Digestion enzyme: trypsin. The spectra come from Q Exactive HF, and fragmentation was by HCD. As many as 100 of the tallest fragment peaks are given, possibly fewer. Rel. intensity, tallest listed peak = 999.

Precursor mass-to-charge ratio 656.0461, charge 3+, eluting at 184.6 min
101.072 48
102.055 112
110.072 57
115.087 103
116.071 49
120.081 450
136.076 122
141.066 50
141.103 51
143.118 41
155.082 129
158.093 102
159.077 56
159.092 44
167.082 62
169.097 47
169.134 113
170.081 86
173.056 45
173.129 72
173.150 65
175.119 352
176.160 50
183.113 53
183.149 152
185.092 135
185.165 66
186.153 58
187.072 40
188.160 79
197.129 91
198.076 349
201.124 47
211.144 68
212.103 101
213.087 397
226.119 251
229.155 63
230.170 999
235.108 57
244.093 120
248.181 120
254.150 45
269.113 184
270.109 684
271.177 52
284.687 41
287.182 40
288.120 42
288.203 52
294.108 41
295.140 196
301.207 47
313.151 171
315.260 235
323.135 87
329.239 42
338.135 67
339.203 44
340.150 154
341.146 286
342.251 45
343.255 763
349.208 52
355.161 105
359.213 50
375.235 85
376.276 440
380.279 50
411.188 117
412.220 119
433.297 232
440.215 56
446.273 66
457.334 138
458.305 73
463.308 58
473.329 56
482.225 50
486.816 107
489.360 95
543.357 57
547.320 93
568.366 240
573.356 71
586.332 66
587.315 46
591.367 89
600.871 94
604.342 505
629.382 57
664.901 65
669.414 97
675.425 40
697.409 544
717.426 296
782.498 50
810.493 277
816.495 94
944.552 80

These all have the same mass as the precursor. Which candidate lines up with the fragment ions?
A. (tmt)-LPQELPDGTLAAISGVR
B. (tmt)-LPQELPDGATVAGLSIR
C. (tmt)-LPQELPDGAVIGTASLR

C fits best.

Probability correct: 0.99
Marked peaks: [(101.072, "imm. Q"), (102.055, "imm. E"), (158.093, "y(1)-NH3"), (175.119, "y(1)"), (230.170, "tag ion"), (244.093, "internal-DGA"), (270.109, "internal-PDG"), (271.177, "y(2)-NH3"), (288.203, "y(2)"), (315.260, "a(1)"), (341.146, "internal-PDGA"), (343.255, "b(1)"), (355.161, "internal-PQE"), (359.213, "y(7)^2+"), (375.235, "y(3)"), (440.215, "internal-PDGAV"), (446.273, "y(4)"), (547.320, "y(5)"), (568.366, "b(3)"), (586.332, "y(6)-H2O"), (587.315, "y(6)-NH3"), (604.342, "y(6)"), (669.414, "a(4)"), (697.409, "b(4)"), (717.426, "y(7)"), (782.498, "a(5)"), (810.493, "b(5)"), (816.495, "y(8)"), (944.552, "y(10)")]